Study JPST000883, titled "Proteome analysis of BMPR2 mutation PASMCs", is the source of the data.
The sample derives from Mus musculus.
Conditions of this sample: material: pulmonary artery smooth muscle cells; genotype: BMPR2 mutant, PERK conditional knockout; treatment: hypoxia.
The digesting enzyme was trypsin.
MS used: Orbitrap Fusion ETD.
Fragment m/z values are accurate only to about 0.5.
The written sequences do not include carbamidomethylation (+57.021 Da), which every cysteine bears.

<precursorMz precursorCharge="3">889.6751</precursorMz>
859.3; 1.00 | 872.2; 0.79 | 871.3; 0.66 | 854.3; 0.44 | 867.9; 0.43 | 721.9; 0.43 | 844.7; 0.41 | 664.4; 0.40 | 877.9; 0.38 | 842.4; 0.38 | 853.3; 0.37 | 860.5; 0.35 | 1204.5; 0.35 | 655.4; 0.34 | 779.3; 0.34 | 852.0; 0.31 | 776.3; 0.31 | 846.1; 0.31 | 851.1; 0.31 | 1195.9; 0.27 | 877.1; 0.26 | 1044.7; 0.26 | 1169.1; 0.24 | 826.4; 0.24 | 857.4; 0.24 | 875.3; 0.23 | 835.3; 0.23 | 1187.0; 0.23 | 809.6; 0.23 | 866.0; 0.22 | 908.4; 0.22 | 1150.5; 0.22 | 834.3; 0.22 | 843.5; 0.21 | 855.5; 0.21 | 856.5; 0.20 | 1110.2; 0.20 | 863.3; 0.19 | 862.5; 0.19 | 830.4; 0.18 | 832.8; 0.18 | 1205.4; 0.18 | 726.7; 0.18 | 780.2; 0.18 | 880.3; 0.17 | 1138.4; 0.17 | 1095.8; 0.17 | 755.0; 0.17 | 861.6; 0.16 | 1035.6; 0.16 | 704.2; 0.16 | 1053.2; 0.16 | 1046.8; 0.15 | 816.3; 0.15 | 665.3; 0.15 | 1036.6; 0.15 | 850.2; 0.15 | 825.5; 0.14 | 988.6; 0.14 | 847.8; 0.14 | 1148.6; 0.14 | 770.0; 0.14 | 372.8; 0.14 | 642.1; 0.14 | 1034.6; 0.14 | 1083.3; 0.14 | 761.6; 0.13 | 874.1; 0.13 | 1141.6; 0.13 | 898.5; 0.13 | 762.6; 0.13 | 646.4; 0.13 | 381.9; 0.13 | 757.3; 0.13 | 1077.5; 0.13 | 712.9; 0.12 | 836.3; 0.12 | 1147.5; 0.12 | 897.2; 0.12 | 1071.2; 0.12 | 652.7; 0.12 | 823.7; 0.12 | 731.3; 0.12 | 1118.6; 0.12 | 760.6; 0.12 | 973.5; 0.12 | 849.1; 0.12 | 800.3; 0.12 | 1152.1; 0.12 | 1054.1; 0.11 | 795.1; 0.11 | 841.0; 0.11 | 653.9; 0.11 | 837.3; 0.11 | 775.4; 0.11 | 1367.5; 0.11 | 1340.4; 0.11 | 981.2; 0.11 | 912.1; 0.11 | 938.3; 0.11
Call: CVNGMCICDDDYTGEDCRDRR - very strong
Chemical formula: C100H159N35O41S5; Theoretical neutral mass: 2666.0036 Da; Intensity explained: 12%; Backbone bonds with an ion: 7 of 20; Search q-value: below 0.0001; Protein: Tenascin (Tnc, Q80YX1); Residues: 480-500; Organism: Mus musculus; Residues whose order the peaks leave open: C1-V2, N3-C6, C8-D9, Y12-D19
Assignments: 664.4: y_10^2, 721.9: y_11^2 +D, 779.3: y_12^2 +D, 973.5: y_15^2 +ICD, 1204.5: y_19^2, 835.3: b_7, 1340.4: b_11, 1169.1: b_19^2, 704.2: b_6-H2O, 1147.5: y_18^2 or y_9-NH3, 836.3: b_7 iso1